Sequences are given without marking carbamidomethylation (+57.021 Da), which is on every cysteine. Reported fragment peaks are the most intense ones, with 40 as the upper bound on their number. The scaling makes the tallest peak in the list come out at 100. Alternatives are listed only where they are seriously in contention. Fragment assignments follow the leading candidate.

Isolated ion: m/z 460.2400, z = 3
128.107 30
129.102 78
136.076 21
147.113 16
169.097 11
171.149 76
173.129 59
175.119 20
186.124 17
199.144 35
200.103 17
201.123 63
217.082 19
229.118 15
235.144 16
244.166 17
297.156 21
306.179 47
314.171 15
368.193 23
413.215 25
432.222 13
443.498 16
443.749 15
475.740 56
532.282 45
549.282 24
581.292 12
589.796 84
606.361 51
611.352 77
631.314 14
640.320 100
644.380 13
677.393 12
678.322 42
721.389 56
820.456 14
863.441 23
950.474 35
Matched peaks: 640.320 = y(11)++ | 589.796 = y(10)++ | 201.123 = b(2) | 173.129 = a(2) | 475.740 = y(8)++ | 532.282 = y(9)++ | 678.322 = y(5) | 950.474 = y(8) | 549.282 = y(4) | 863.441 = y(7) | 175.119 = y(1) | 217.082 = int TD | 186.124 = int GK | 229.118 = int DL | 631.314 = y(11)-H2O++ | 432.222 = y(7)++
Top candidate: VTDLSGKETICR
Estimated confidence: confident
Could also be: none
PTMs: only the fixed ones; Elemental formula: C56H99N17O21S; Calculated monoisotopic mass: 1377.6922 Da; Bond coverage: 8 of 11; Source protein: Small ribosomal subunit protein uS11 (RPS14, P62263); Organism: Homo sapiens

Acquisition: The sample under study is from Homo sapiens. Experimental condition: strain: HUVEC; material: endothelial cell lysate immunoprecipitate; treatment: untreated; time: 0 min; method: nanoLC-MS/MS Q Exactive, label-free DDA. Note that fragmentation was by HCD.